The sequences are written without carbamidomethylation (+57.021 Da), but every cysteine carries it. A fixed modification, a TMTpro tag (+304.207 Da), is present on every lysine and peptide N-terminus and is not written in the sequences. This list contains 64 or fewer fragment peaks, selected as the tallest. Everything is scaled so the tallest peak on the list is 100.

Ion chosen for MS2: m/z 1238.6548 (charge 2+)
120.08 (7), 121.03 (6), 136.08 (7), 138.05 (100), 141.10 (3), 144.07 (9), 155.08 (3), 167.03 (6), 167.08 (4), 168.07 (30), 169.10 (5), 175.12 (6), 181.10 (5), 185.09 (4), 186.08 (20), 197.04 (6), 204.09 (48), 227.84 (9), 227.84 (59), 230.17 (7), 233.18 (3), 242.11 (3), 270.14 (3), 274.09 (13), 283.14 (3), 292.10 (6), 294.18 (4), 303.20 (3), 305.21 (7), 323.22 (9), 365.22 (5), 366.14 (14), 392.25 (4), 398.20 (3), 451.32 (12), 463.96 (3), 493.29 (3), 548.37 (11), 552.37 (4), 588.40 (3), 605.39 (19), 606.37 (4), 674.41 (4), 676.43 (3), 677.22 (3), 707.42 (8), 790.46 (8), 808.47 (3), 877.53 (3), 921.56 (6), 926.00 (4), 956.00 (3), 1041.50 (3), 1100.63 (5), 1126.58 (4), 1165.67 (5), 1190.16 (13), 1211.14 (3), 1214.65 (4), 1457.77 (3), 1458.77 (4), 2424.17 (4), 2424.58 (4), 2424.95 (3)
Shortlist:
1. STLTTLPFPGAEANS[Phospho]PGK | fairly high
Elemental formula: C95[13C]14H177N22[15N]4O36P
Precursor error: +1.7 ppm
Matched intensity: 17%
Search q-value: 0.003
Protein: Macrophage immunometabolism regulator (MACIR, Q96GV9)
Position in protein: 11-28
Peak annotations:
m/z 451.32: y1 +K
m/z 605.39: y3 +PG
m/z 392.25: b1 +S
m/z 493.29: b2 +T
m/z 606.37: b3 +L
m/z 707.42: b4 +T
m/z 808.47: b5 +T
m/z 921.56: b6 +L
m/z 1165.67: b8 +PF
m/z 674.41: y4-H3PO4
m/z 1457.77: y12-H3PO4
m/z 790.46: b5-H2O
m/z 120.08: immonium F
m/z 305.21: whole tag
m/z 1458.77: y12-H3PO4 M+1

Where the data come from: Taxonomy: Homo sapiens. Sample details: method: TMTpro 18-plex, Orbitrap HCD MS2. The peptides come from proteins digested with trypsin. Tandem mass spectra were obtained by HCD.